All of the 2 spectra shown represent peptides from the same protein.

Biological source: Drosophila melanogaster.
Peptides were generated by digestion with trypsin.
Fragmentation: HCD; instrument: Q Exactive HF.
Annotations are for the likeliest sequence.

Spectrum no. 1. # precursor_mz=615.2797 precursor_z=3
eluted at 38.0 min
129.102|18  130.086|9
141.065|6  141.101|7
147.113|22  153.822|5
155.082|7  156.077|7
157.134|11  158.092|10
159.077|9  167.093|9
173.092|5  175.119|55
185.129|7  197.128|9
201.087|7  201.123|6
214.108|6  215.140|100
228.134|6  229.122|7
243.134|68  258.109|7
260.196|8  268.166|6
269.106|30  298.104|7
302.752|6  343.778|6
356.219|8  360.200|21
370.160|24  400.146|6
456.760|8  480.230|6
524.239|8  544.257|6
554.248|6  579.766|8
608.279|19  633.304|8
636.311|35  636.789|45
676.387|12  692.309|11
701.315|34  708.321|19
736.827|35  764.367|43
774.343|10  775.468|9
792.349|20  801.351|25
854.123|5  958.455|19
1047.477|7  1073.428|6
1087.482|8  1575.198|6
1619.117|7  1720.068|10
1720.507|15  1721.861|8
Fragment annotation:
m/z 158.092: y1-NH3
m/z 173.092: int. EA-CO
m/z 175.119: y1
m/z 201.087: int. EA
m/z 215.140: a2
m/z 243.134: b2
m/z 258.109: int. AEG
m/z 360.200: y3
m/z 544.257: y8^2
m/z 554.248: b5-H2O
m/z 579.766: y9^2
m/z 608.279: y10^2
m/z 636.311: y5
m/z 636.789: y11^2
m/z 692.309: y12-H2O^2
m/z 701.315: y12^2
m/z 736.827: y13^2
m/z 764.367: y6
m/z 792.349: y14-H2O^2
m/z 801.351: y14^2
m/z 958.455: y7
m/z 1087.482: y8
Ranking:
* LEEAEGGAEH(cam)QFEANR (prob. 0.90)

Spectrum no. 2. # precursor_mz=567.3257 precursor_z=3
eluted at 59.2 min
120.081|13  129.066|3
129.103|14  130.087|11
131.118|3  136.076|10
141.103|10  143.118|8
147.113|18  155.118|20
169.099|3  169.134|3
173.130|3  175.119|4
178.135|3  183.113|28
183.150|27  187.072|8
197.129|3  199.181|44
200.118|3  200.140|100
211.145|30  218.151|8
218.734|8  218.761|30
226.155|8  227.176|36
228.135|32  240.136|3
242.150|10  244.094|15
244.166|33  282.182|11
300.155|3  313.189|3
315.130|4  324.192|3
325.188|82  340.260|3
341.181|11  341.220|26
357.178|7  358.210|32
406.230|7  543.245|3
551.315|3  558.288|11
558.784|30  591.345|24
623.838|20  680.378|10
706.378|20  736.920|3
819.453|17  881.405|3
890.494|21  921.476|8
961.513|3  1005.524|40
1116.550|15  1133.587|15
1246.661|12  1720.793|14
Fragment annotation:
m/z 129.103: y1-H2O
m/z 130.087: y1-NH3
m/z 147.113: y1
m/z 187.072: int. DA
m/z 199.181: int. LI-CO
m/z 200.140: a2
m/z 218.151: y2
m/z 227.176: int. LI
m/z 228.135: b2
m/z 242.150: int. LQ
m/z 244.094: int. QD
m/z 300.155: int. DAL
m/z 315.130: int. QDA
m/z 324.192: b3-NH3
m/z 340.260: int. LIL
m/z 341.220: b3
m/z 357.178: int. LQD
m/z 406.230: y4
m/z 558.288: y10-H2O^2
m/z 558.784: y10-NH3^2
m/z 591.345: y5
m/z 623.838: y11^2
m/z 680.378: y12^2
m/z 706.378: y6
m/z 736.920: y13^2
m/z 819.453: y7
m/z 890.494: y8
m/z 1005.524: y9
m/z 1116.550: y10-NH3
m/z 1133.587: y10
m/z 1246.661: y11
Ranking:
* NLILLQDALDK(cam)STAK (prob. 0.90)

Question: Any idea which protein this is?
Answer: Paramyosin, long form (Prm, P35415).

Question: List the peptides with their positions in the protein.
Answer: LEEAEGGAEHQFEANR (79-94), NLILLQDALDKSTAK (790-804).

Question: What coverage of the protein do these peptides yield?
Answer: Of 879 residues, they cover 31 (4%).